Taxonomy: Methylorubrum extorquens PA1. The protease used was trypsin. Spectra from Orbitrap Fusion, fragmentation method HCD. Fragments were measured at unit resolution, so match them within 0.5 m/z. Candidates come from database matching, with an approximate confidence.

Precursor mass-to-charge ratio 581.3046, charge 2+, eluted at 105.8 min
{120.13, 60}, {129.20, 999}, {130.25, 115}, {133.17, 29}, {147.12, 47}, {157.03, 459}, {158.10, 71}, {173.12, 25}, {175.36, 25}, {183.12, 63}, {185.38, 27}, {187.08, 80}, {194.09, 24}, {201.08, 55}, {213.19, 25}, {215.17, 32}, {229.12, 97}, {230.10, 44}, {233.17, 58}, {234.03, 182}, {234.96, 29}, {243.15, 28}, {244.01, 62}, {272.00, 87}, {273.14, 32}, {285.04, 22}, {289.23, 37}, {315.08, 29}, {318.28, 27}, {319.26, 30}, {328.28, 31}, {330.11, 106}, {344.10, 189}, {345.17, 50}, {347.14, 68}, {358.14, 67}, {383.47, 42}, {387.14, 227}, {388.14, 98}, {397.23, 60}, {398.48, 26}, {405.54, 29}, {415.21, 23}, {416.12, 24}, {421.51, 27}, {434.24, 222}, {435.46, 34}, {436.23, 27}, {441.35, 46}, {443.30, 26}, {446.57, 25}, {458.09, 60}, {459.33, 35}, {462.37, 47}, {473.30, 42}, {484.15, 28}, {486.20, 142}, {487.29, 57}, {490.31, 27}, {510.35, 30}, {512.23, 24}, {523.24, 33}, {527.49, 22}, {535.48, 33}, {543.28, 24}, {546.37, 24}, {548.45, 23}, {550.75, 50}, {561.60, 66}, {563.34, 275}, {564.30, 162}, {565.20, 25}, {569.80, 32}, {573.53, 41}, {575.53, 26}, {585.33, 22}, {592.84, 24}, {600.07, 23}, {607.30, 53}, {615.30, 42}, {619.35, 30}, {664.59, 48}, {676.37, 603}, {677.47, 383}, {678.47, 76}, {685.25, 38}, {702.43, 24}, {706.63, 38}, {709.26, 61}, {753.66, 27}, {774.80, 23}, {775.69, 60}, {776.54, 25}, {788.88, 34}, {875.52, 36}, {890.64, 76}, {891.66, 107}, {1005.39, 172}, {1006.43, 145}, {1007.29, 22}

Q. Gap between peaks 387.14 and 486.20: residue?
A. The observed gap, 99.06, agrees with the residue mass of valine (V), 99.07.

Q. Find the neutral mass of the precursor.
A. 1160.595 Da. Working: subtract the proton mass 1.00728 from the m/z, then multiply by 2.

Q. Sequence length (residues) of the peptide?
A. A total of 10 residues.

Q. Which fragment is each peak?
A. 129.20 [a1], 676.37 [y6], 157.03 [b1], 563.34 [y5], 387.14 [b3], 434.24 [y4], 234.03 [y2], 1005.39 [y9], 486.20 [b4], 272.00 [b2], 347.14 [y3], 244.01 [a2], 487.29 [b4 isotope], 147.12 [y1]

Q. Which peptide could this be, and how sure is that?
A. [+43.0058]-IDDVIESLSK
Conf.: very likely, 90%

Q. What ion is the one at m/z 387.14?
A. m/z 387.14 is b3: the first 3 residues (IDD), charge 1+.

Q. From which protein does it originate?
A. CYTH domain-containing protein (TK0001_5342, A0A2N9AX98), residues 310 to 319 (shared; other genes: 1).